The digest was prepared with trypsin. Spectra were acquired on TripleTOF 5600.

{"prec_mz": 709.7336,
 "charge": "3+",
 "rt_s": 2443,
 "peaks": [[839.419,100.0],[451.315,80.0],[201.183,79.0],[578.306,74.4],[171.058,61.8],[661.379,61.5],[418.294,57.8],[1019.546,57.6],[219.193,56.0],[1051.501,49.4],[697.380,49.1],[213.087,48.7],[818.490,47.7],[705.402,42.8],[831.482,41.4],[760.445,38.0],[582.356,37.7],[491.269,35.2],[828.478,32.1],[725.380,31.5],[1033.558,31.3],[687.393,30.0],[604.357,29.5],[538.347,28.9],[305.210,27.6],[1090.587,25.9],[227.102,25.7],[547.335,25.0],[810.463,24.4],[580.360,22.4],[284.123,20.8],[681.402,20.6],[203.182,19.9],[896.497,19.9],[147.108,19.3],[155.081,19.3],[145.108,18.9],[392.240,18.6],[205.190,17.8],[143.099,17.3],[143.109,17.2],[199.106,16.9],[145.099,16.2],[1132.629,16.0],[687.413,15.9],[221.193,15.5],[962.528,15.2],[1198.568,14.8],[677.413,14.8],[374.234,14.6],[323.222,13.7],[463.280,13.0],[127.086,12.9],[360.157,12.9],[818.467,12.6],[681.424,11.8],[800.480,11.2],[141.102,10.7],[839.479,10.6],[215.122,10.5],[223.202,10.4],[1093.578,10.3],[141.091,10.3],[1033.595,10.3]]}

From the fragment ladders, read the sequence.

Precursor neutral mass is 2126.179 Da (m/z 709.7336, charge state 3+).

Reading the y ions from the C-terminus, with water plus a proton (19.018) as the start:
y1 451.315: +432.297 = K(+304.21)
y2 538.347: +87.032 = S
y 839.479: +301.132 = an unresolved gap
y 896.497: +57.018 = G
From the final y ion to the full peptide (MH+): 1230.69 = an unresolved gap

b fragments, read from the N-terminus, starting with one proton (1.007):
b2 491.269: +490.262 = possibly A + D, or E + G, after taking off the terminal +304.21
b3 604.357: +113.088 = L/I
b4 661.379: +57.022 = G
b5 760.445: +99.066 = V
b6 831.482: +71.037 = A
b7 962.528: +131.046 = M
b8 1019.546: +57.018 = G
b9 1132.629: +113.083 = L/I

Given the precursor mass, the b ion at 1132.629 and the y ion at 896.497 break bonds that are 99.07 apart: V

Sequence with mass gaps: {490.262}LGVAMGLVG{301.132}SK[+304.2054]. L is written for L/I.

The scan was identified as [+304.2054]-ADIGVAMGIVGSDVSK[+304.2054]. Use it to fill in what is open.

[+304.2054]-AD weighs 490.269, for the gap of 490.262.
SDV weighs 301.127, for the gap of 301.132.
Whole peptide: calculated 2126.187 Da, measured 2126.179.

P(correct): 99%
What each peak is: intact tag = 305.210, y1 = 451.315, a2 = 463.280, b2 = 491.269, y2 = 538.347, b3 = 604.357, b4 = 661.379, b5 = 760.445, b6 = 831.482, y5 = 839.479, y6 = 896.497, b7 = 962.528, b8 = 1019.546, b9 = 1132.629